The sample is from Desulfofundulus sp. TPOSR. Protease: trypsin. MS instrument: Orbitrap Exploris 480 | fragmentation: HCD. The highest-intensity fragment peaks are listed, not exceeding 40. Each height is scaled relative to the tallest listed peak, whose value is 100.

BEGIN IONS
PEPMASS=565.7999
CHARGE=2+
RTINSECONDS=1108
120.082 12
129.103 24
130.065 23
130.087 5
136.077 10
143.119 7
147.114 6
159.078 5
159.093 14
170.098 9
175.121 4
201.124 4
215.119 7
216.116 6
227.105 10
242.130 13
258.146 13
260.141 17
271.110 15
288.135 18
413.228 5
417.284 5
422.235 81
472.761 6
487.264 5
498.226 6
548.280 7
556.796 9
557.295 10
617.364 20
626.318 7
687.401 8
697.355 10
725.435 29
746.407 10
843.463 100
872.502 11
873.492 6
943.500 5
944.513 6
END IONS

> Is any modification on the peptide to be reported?
Modifications to report: none.

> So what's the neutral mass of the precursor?
1129.585 Da, obtained as 2 × (m/z − 1.00728).

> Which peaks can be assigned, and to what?
y1 +K = 147.114; y4 +AKA = 417.284; y6 +AE = 617.364; y7 +E = 746.407; y8 +P = 843.463; y8²⁺ = 422.235; y9 +T = 944.513; y9²⁺ = 472.761; b2 +WT = 288.135; y1-H2O = 129.103; y1-NH3 = 130.087; y2-NH3 = 201.124; y8-H2O²⁺ = 413.228; a2 = 260.141; precursor-H2O²⁺ = 556.796; precursor-NH3²⁺ = 557.295; PE internal = 227.105; PEAEA internal = 498.226; PEAEAK internal = 626.318; imm W = 159.093

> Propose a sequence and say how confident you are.
WTPEAEAKAK (prob. 99%)

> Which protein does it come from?
Formate--tetrahydrofolate ligase (fhs, A0A6N7ITA8, Desulfofundulus thermobenzoicus), residues 491 to 500 (not unique: other genes encoding it, 1).

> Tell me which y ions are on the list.
y1, y4, y6, y7, y8 and y9.

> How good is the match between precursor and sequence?
A theoretical m/z of 565.7957 puts the error at +7.5 ppm.